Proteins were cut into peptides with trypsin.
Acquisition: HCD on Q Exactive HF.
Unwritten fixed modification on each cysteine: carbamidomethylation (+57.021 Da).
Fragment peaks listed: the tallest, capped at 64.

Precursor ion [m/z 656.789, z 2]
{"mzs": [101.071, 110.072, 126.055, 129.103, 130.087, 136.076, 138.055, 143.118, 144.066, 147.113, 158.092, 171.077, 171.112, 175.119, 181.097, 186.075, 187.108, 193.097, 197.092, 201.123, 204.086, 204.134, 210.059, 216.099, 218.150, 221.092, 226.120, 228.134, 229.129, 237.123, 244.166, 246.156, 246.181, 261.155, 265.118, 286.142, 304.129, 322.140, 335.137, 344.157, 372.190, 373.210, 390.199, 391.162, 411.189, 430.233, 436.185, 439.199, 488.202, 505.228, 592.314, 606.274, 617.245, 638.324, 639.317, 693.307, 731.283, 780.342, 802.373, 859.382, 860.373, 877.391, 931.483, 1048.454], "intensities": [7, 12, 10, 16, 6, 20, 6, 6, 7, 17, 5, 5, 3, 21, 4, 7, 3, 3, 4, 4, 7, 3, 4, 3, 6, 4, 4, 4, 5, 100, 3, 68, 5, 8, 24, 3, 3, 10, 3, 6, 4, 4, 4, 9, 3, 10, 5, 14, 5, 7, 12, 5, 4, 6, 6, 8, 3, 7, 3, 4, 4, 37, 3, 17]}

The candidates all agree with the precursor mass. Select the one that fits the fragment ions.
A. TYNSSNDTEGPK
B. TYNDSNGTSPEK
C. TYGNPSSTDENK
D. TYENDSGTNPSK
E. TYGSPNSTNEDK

C

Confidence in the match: confident
Ion assignments: 129.103 [y1-H2O], 130.087 [y1-NH3], 136.076 [imm Y], 147.113 [y1], 193.097 [internal-YG-CO], 221.092 [internal-YG], 237.123 [a2], 261.155 [y2], 265.118 [b2], 304.129 [b3-H2O], 322.140 [b3], 335.137 [internal-YGN], 372.190 [y3-H2O], 390.199 [y3], 436.185 [b4], 439.199 [y8^2], 488.202 [y4-NH3], 505.228 [y4], 606.274 [y5], 617.245 [internal-PSSTDE], 693.307 [y6], 780.342 [y7], 859.382 [y8-H2O], 860.373 [y8-NH3], 877.391 [y8], 1048.454 [y10]